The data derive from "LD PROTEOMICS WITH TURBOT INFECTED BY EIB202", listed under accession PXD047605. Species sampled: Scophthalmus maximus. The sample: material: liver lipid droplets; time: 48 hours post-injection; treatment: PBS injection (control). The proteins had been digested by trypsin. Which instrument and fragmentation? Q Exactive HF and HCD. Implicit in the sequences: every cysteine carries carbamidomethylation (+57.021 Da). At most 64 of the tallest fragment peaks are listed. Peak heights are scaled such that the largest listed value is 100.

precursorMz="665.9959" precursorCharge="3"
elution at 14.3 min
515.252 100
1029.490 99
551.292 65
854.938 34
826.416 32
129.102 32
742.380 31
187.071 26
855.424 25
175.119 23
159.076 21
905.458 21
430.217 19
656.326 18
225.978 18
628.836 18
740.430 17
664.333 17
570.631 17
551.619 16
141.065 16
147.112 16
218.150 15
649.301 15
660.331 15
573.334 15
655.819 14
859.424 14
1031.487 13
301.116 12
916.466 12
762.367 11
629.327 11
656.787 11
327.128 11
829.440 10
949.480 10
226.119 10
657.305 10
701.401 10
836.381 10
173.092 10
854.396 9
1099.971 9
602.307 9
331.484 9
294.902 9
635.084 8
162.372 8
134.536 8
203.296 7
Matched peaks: 159.076 -> a2, 175.119 -> y1, 187.071 -> b2, 226.119 -> internal GPA, 327.128 -> b4-H2O, 430.217 -> y8 2+, 515.252 -> y10 2+, 655.819 -> y13-NH3 2+, 656.326 -> y13-NH3 2+ isotope, 660.331 -> parent-NH3 3+, 664.333 -> y13 2+, 742.380 -> y15 2+, 762.367 -> y7, 826.416 -> y17 2+, 836.381 -> b10-H2O, 854.396 -> b10, 854.938 -> y18 2+, 859.424 -> y8, 905.458 -> y19 2+, 949.480 -> b11-H2O, 1029.490 -> y10
Rank 1: GETGPAGVQGLP(+15.99)GPSGEEGKR
Chance of being right: 75%
Could also be: another sequence or form (25%)
Neutral mass: 1994.966 Da